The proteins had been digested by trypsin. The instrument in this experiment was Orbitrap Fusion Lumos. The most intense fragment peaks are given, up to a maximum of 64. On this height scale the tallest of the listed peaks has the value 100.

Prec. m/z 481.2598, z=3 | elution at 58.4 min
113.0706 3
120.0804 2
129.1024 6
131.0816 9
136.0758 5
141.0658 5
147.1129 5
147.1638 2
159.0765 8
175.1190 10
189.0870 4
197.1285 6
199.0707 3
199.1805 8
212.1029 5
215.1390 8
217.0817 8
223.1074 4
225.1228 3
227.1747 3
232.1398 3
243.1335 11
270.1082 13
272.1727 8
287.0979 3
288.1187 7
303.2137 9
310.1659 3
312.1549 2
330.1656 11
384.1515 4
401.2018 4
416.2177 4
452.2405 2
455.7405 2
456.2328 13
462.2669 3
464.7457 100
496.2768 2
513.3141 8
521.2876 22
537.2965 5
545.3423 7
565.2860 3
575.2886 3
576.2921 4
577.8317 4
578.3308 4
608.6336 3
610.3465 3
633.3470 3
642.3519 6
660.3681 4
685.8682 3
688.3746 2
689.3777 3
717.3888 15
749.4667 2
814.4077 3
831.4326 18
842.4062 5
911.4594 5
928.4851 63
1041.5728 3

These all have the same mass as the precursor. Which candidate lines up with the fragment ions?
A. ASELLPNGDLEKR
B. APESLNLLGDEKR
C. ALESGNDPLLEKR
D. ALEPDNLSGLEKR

A
b and y ion matches: 17 for A, 4 for B, 7 for C and 4 for D.

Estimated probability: 99%
Annotated peaks:
| m/z | ion |
|---|---|
| 464.7457 | y8++ |
| 928.4851 | y8 |
| 521.2876 | y9++ |
| 831.4326 | y7 |
| 717.3888 | y6 |
| 270.1082 | b3-H2O |
| 456.2328 | y8-NH3++ |
| 243.1335 | internal EL |
| 330.1656 | internal SEL |
| 175.1190 | y1 |
| 303.2137 | y2 |
| 131.0816 | a2 |
| 217.0817 | internal SE |
| 215.1390 | internal EL-CO |
| 159.0765 | b2 |
| 199.1805 | internal LL-CO |
| 288.1187 | b3 |
| 545.3423 | y4 |
| 642.3519 | y11++ |
| 141.0658 | b2-H2O |
| 911.4594 | y8-NH3 |
| 212.1029 | internal PN |
| 578.3308 | y10++ isotope |
| 416.2177 | y7++ |
| 401.2018 | b4 |
| 577.8317 | y10++ |
| 660.3681 | y5 |
| 189.0870 | internal SE-CO |
| 384.1515 | internal PNGD |
| 225.1228 | internal EL-H2O |
| 227.1747 | internal LL |
| 199.0707 | internal SE-H2O |
| 633.3470 | y11-H2O++ |
| 685.8682 | y12++ |
| 1041.5728 | y9 |
| 814.4077 | y7-NH3 |
| 287.0979 | internal NGD |
| 455.7405 | y8-H2O++ |
| 312.1549 | internal SEL-H2O |
| 496.2768 | b5-H2O |